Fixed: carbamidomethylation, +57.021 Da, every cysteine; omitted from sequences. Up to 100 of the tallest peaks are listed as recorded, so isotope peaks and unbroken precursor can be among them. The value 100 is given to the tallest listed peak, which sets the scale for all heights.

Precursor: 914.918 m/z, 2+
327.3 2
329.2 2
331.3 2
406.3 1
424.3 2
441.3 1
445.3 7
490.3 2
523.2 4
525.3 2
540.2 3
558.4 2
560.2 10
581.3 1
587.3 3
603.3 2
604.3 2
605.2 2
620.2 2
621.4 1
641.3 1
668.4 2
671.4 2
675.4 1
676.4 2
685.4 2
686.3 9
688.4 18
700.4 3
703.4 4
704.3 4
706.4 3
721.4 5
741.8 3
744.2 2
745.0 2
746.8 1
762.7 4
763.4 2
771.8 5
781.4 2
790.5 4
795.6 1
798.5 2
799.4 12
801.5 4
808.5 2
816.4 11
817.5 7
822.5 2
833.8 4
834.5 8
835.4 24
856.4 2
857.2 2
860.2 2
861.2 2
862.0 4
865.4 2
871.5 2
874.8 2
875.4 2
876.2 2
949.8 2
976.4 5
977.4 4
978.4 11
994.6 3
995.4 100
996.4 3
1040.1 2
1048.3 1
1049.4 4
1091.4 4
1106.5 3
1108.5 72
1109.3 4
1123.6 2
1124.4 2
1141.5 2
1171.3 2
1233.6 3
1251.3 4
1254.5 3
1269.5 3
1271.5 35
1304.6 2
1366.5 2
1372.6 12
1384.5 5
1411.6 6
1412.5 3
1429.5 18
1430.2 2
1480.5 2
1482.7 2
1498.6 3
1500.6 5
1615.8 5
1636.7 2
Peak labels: y4 = 445.3 | y5 +D = 560.2 | y6 +Q = 688.4 | y7 +F = 835.4 | y8 +C = 995.4 | y9 +I = 1108.5 | y10 +Y = 1271.5 | y11 +T = 1372.6 | y12 +G = 1429.5 | y13 +A = 1500.6 | y14 +D = 1615.8 | y14^2 = 808.5 | b3 +VND = 329.2 | b7 = 721.4 | b8 +I = 834.5 | b11 +CFQ = 1269.5 | b12 +D = 1384.5 | b13 +N = 1498.6 | y8-NH3 = 978.4 | y10-NH3 = 1254.5 | y12-H2O = 1411.6 | y14-H2O^2 = 799.4 | b6-H2O = 540.2 | b7-H2O = 703.4 | b8-H2O = 816.4 | b9-H2O = 976.4 | b10-NH3 = 1124.4 | b12-H2O = 1366.5 | y8+i = 996.4 | y9+i = 1109.3 | y12-H2O+i = 1412.5
Match: VNDAGTYICFQDNGVR
Estimated confidence: 99%
Competing matches: -
Molecular formula: C77H117N23O27S; Bond coverage: 12 of 15; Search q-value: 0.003; Protein's organism: Drosophila melanogaster; Observed mass: 1827.821 Da

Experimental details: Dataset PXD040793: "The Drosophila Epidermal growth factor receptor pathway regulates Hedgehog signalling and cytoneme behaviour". The sample was prepared from Drosophila melanogaster. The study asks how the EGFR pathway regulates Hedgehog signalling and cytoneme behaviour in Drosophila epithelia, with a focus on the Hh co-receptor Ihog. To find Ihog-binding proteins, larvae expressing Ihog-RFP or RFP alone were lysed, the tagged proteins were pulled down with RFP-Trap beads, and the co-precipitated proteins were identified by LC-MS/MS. Conditions of this sample: material: whole larvae; genotype: act-Gal4, Gal80ts > UAS-Ihog-RFP; treatment: RFP-Trap pull-down of Ihog-RFP; time: 18 h transgene expression; extract: RFP-Trap immunoprecipitate. The protease used was trypsin. MS instrument: LTQ Orbitrap Velos | fragmentation: CID. Fragment m/z values are accurate only to about 0.5.